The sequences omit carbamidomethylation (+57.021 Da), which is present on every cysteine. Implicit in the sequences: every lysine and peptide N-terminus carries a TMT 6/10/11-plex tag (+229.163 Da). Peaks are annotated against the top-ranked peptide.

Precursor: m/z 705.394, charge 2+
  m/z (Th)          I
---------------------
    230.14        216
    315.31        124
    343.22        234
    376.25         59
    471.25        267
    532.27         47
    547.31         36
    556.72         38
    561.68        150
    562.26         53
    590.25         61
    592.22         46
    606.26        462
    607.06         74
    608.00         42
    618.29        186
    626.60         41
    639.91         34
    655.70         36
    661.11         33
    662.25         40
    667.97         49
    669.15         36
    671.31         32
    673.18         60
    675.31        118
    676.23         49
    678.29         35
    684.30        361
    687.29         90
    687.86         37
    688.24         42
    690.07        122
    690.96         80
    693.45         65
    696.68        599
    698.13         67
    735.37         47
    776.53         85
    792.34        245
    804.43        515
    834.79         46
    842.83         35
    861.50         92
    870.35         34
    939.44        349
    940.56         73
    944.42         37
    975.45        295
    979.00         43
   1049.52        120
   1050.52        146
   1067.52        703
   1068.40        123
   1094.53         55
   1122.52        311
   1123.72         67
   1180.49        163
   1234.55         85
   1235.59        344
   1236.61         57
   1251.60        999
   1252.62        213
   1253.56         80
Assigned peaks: 606.26 is y5, 735.37 is y6 +E, 792.34 is y7 +G, 939.44 is y8 +F, 1067.52 is y9 +Q, 343.22 is b1 +I, 471.25 is b2 +Q, 618.29 is b3 +F, 675.31 is b4 +G, 804.43 is b5 +E, 861.50 is b6 +G, 975.45 is b7 +N, 1122.52 is b8 +F, 1235.59 is b9 +L, 532.27 is y4-NH3, 1049.52 is y9-H2O, 1050.52 is y9-NH3, 315.31 is a1, 590.25 is a3, 1094.53 is a8, 696.68 is precursor-H2O^2+, 676.23 is b4 13C, 940.56 is y8 13C, 1068.40 is y9 13C, 1123.72 is b8 13C, 1236.61 is b9 13C
First choice: IQFGEGNFLR
Probability correct: 0.99
PTMs: only the fixed ones
Calculated monoisotopic mass: 1408.7666 Da
Explained intensity: 60%
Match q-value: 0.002
Protein's organism: Escherichia coli

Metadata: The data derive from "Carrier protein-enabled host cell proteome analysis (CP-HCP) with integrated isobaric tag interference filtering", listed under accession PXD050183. Species of origin: Escherichia coli. Sample details: strain: DH5-alpha; material: cell lysate digest; medium: LB broth. Digestion of the proteins employed trypsin. Which instrument and fragmentation? Orbitrap Fusion and CID. Fragments were measured at unit resolution, so match them within 0.5 m/z.